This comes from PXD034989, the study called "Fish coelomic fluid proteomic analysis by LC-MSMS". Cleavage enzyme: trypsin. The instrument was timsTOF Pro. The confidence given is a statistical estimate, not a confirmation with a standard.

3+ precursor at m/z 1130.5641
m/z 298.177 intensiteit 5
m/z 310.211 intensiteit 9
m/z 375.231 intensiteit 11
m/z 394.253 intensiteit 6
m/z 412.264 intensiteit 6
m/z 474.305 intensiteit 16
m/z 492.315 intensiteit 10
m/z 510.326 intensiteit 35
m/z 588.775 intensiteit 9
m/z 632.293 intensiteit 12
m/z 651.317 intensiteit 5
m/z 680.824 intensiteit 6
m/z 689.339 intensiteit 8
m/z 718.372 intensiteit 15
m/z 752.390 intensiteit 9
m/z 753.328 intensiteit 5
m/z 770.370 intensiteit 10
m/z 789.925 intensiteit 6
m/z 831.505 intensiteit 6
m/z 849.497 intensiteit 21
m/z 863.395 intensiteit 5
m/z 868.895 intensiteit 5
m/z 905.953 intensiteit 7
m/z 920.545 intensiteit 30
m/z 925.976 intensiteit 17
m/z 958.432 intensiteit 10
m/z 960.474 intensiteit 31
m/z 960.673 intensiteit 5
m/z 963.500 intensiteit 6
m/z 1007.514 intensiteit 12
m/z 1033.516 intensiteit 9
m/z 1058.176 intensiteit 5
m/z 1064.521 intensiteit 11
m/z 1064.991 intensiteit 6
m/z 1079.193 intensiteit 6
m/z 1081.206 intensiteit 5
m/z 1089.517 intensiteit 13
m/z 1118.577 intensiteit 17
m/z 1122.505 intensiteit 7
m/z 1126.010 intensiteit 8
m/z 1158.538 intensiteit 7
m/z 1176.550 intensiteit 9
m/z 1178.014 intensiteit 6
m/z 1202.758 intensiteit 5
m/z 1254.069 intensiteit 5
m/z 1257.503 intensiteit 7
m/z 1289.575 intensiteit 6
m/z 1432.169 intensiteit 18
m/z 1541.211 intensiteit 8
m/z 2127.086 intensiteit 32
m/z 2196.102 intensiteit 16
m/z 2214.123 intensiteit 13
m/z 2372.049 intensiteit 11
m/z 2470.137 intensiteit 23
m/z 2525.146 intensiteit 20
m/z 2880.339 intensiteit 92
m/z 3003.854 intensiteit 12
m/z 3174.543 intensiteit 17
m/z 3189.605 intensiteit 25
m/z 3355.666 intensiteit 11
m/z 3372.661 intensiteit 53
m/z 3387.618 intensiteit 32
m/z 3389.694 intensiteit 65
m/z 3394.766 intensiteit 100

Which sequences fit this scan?
TVPLVPELAVQNSQTSADYLSSENQDEVTVR
Confidence: 0.99

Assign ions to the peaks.
y3 = 375.23; y4 = 474.31; y6 = 718.37; y8 = 960.47; y9 = 1089.52; y10 = 1176.55; y10 2+ = 588.78; y11 2+ = 632.29; y13 2+ = 770.37; y15 2+ = 863.40; y19 2+ = 1064.99; y22 = 2470.14; y26 = 2880.34; y29 = 3189.61; b3 = 298.18; b5 = 510.33; b8 = 849.50; b9 = 920.55; b20 = 2127.09; b21 = 2214.12; y10-H2O = 1158.54; y26-NH3 2+ = 1432.17; b5-H2O = 492.32; b8-H2O = 831.51; b21-H2O = 2196.10; internal-VPL = 310.21

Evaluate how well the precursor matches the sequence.
The calculated m/z is 1130.5618, so the error is +2.1 ppm.

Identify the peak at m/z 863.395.
The annotation at m/z 863.395 is y15 2+, which stands for the last 15 residues (ADYLSSENQDEVTVR), charge 2+.